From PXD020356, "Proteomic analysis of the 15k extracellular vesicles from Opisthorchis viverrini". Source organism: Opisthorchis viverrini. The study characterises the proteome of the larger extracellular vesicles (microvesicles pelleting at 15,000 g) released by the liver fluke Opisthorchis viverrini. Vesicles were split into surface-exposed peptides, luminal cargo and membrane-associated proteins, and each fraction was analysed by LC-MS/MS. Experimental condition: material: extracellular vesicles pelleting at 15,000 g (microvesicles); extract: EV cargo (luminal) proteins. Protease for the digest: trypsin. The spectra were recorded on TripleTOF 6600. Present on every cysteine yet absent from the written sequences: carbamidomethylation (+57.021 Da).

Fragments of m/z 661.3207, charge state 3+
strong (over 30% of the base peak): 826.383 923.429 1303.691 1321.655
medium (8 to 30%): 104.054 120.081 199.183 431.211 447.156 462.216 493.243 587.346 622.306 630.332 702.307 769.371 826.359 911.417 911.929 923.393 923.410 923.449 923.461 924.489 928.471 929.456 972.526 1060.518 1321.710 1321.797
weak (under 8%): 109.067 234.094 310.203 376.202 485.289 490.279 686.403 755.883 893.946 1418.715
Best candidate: LLNGSSLQDMPGFEGFNR - 0.90
Molecular formula: C86H132N24O28S; Calculated monoisotopic mass: 1980.9364 Da; Precursor error: +2.0 ppm; Matched intensity: 30%; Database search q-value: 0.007; Neutral mass: 1980.940 Da
Fragment annotation: 104.054 (M immonium), 120.081 (F immonium), 199.183 (a2), 462.216 (y8++), 493.243 (y4), 622.306 (y5), 769.371 (y6), 826.383 (y7), 923.429 (y8), 928.471 (b9)